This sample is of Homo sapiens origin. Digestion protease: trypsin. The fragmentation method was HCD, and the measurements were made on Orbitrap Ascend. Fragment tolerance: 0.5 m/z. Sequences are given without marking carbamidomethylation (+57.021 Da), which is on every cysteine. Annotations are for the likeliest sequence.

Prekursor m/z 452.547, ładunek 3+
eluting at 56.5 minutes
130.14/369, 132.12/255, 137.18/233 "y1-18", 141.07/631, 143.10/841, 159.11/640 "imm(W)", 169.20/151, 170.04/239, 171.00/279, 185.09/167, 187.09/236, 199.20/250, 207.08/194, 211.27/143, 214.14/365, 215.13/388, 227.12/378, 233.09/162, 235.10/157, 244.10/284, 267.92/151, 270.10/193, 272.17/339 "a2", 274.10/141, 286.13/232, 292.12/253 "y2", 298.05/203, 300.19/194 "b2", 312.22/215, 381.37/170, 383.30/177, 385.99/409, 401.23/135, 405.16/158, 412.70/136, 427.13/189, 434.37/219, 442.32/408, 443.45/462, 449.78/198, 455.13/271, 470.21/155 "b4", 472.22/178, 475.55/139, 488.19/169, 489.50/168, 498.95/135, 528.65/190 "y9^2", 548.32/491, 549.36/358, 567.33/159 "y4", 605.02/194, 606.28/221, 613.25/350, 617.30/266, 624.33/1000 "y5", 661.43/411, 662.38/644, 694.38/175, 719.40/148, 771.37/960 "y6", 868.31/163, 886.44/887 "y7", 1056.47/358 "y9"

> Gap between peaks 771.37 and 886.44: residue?
The match is aspartate (D): gap 115.07, residue mass 115.03.

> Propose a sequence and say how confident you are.
IWGLDFGDCHK[Label:13C(6)15N(2)] (0.99)

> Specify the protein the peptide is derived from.
WD repeat-containing protein 3 (WDR3, Q9UNX4), residues 617 to 627.